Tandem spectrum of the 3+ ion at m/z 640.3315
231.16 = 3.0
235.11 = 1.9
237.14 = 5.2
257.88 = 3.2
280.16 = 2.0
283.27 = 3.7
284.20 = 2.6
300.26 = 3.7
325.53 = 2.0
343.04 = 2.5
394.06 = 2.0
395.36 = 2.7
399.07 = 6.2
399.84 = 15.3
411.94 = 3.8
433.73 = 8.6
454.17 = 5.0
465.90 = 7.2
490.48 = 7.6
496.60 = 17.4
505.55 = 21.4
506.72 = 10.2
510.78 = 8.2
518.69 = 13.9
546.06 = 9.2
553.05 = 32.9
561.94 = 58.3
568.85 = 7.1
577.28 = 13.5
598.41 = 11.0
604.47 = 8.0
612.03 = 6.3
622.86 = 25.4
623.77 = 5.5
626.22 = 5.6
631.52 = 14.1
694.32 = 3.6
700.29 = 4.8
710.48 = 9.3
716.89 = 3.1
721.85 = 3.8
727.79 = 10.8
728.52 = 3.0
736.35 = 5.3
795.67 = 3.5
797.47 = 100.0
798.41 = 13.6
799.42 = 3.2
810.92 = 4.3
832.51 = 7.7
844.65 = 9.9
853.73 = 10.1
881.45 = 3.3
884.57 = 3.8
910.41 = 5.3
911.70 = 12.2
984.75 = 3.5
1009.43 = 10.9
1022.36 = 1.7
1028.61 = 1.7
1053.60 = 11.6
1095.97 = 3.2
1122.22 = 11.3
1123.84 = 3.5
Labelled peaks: 505.55 b10²⁺; 553.05 b11-H2O²⁺; 561.94 b11²⁺; 626.22 b12²⁺; 736.35 b7; 797.47 y6; 798.41 y6 iso1; 910.41 y7; 1009.43 b10
Leading candidate: ISMAAYVSGELEHVTRR 0.30

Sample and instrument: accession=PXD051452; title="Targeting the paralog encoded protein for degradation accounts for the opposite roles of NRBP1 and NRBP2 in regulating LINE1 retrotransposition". The sample originates from Homo sapiens. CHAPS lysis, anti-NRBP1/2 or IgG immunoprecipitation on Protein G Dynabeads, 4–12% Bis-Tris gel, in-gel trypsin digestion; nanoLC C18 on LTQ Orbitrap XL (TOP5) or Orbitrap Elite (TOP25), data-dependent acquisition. Sample conditions: strain: MCF-7; material: cells; extract: immunoprecipitate, in-gel trypsin digest. Proteins were digested with trypsin. Fragments were measured at unit resolution, so match them within 0.5 m/z.